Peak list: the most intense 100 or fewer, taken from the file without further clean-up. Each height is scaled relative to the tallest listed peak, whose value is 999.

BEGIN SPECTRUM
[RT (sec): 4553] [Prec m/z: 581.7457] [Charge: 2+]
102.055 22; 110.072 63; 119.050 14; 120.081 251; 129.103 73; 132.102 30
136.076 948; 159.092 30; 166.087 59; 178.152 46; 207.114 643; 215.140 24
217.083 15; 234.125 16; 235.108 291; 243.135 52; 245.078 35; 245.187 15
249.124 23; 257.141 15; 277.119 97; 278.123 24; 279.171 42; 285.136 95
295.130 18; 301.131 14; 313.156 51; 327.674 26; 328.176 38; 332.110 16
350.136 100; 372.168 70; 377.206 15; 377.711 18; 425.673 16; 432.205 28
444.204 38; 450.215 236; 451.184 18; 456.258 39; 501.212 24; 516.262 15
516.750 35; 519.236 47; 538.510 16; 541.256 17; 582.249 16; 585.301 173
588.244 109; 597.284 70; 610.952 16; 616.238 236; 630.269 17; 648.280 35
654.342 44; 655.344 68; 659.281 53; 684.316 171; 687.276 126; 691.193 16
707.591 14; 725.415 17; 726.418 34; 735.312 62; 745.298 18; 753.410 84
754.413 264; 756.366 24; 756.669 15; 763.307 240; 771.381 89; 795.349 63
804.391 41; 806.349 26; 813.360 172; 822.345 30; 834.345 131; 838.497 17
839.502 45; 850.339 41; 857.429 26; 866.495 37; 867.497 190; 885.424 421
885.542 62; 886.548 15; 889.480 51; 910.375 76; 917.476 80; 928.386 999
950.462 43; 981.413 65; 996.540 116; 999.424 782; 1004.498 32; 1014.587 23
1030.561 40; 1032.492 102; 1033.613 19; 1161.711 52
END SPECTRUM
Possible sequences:
1. YADESFHFF, 99%
Modifications: none; Elemental formula: C57H67N11O16; Calculated mass: 1161.4767 Da; Intensity explained: 57%; Cleavages seen: 8 of 8; From protein: Ankyrin-2 (ANK2, Q01484); Residues whose order the peaks leave open: none
Fragment matches:
mz,ion
166.087,y1 +F
313.156,y2 +F
450.215,y3 +H
597.284,y4 +F
684.316,y5 +S
813.360,y6 +E
928.386,y7 +D
999.424,y8 +A
235.108,b2 +YA
350.136,b3 +D
850.339,b7
425.673,b7(2+)
432.205,y3-18
795.349,y6-18
910.375,y7-18
981.413,y8-18
207.114,a2
822.345,a7
217.083,int ES
245.078,int DE
257.141,int FH-28
285.136,int FH
332.110,int DES
372.168,int SFH
501.212,int ESFH
519.236,int SFHF
102.055,Imm-E
110.072,Imm-H
120.081,Imm-F
136.076,Imm-Y

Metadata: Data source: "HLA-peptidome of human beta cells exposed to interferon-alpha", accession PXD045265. The specimen is from Homo sapiens. Conditions of this sample: strain: ECN90 beta-cell line; material: pancreatic beta cells; treatment: interferon-alpha; fraction: even HPLC fractions pool. Digestion enzyme: none used. Measured on Q Exactive HF.